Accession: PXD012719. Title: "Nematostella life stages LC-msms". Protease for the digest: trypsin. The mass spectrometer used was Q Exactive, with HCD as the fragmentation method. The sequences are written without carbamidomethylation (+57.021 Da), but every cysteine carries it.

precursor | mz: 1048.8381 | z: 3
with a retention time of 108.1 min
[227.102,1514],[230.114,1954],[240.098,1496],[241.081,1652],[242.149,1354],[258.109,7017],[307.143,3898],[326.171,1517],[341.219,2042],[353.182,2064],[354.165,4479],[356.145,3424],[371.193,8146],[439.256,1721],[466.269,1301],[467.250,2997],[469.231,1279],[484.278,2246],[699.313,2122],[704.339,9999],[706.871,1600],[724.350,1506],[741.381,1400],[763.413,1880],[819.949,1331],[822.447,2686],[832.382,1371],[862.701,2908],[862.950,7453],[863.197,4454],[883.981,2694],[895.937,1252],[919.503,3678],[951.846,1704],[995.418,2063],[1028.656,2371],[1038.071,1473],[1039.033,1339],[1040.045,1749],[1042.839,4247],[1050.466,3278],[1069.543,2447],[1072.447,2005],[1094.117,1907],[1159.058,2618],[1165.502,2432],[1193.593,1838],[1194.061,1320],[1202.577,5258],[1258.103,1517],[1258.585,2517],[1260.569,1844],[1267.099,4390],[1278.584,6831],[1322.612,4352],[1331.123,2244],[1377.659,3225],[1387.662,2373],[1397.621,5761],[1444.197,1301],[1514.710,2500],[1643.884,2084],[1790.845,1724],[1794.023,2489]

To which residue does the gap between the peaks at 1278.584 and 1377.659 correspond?
The interval measures 99.075 and matches valine (V), residue mass 99.068.

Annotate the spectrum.
- 307.143: y2 +CK
- 704.339: y6
- 1050.466: y9 +MSQ
- 1165.502: y10 +D
- 1278.584: y11 +L
- 1377.659: y12 +V
- 1514.710: y13 +H
- 1790.845: y15 +YL
- 895.937: y15++
- 1159.058: y20++
- 1202.577: y21++ +S
- 1267.099: y22++ +E
- 1331.123: y23++ +Q
- 1387.662: y24++ +L
- 1444.197: y25++ +L
- 258.109: b2 +QE
- 371.193: b3 +L
- 484.278: b4 +L
- 741.381: b6 +QE
- 1260.569: y11-H2O
- 1194.061: y21-NH3++
- 1258.103: y22-H2O++
- 1258.585: y22-NH3++
- 1322.612: y23-NH3++
- 240.098: b2-H2O
- 241.081: b2-NH3
- 353.182: b3-H2O
- 354.165: b3-NH3
- 466.269: b4-H2O
- 467.250: b4-NH3
- 724.350: b6-NH3
- 1039.033: b18-H2O++
- 230.114: a2
- 1042.839: parent-H2O+++
- 242.149: internal-LQ

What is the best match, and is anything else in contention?
1. QELLQESGNQNIYLHVLDMSQPSNVCK [0.99]